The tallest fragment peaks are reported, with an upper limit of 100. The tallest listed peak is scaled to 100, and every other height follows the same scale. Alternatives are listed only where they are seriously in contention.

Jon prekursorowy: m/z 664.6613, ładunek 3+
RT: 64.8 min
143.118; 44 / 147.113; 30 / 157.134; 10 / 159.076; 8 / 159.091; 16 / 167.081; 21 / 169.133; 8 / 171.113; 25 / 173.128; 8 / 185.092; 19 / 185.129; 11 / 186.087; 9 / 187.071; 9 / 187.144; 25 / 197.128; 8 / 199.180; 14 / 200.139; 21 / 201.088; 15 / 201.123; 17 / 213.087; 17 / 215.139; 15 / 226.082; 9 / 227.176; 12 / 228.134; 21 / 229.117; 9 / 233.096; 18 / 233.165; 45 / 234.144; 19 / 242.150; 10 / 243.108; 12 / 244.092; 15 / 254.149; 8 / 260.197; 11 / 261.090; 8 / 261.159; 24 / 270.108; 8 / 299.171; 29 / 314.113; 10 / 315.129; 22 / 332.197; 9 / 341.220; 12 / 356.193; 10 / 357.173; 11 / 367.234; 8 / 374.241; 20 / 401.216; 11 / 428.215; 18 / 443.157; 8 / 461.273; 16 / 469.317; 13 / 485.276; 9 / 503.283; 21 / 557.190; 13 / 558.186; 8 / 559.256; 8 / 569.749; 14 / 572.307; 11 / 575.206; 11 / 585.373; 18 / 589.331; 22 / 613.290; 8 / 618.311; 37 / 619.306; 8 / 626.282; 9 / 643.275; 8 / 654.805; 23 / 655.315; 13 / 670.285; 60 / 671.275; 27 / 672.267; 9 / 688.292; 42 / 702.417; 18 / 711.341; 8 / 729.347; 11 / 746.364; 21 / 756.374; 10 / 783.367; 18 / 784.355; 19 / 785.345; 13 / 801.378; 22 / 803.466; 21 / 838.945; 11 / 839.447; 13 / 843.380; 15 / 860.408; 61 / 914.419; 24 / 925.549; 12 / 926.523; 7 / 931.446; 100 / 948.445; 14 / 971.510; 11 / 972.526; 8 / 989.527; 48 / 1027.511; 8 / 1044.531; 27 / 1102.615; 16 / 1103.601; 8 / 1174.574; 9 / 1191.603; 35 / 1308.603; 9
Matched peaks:
147.11	y1
260.20	y2
374.24	y3
503.28	y4
618.31	y5
746.36	y6
860.41	y7
931.45	y8
1044.53	y9
1191.60	y10
261.09	b2
575.21	b5
688.29	b6
801.38	b7
948.45	b8
485.28	y4-H2O
729.35	y6-NH3
843.38	y7-NH3
914.42	y8-NH3
1027.51	y9-NH3
1174.57	y10-NH3
314.11	b3-H2O
443.16	b4-H2O
558.19	b5-NH3
670.29	b6-H2O
671.28	b6-NH3
783.37	b7-H2O
784.36	b7-NH3
233.10	a2
157.13	int IA-CO
185.13	int IA
186.09	int AN
199.18	int LI-CO
200.14	int NL-CO
201.09	int AE
226.08	int EN-H2O
227.18	int LI
228.13	int NL
233.17	int IF-CO
243.11	int NQ
244.09	int EN
261.16	int IF
299.17	int IAN
315.13	int AEN
332.20	int FIA
341.22	int NLI
357.17	int ENL
428.22	int AENL
Top candidate: EMAENLIFIANQDENIK (secure)
Mods: none
Chemical formula: C86H138N22O30S
Theoretical neutral mass: 1990.9670 Da
Mass error: -2.5 ppm
Share of listed intensity explained: 58%
Backbone bonds with an ion: 13 of 16
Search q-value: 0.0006
Observed mass: 1990.962 Da
Order not shown by the fragments: E1-M2, A3-N5

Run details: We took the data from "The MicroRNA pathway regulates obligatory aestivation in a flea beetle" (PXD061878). Sample origin: Psylliodes chrysocephalus. Experimental condition: material: whole body, adult females (pool of 4). Digestion protease: trypsin. Run on Q Exactive, fragmented with HCD.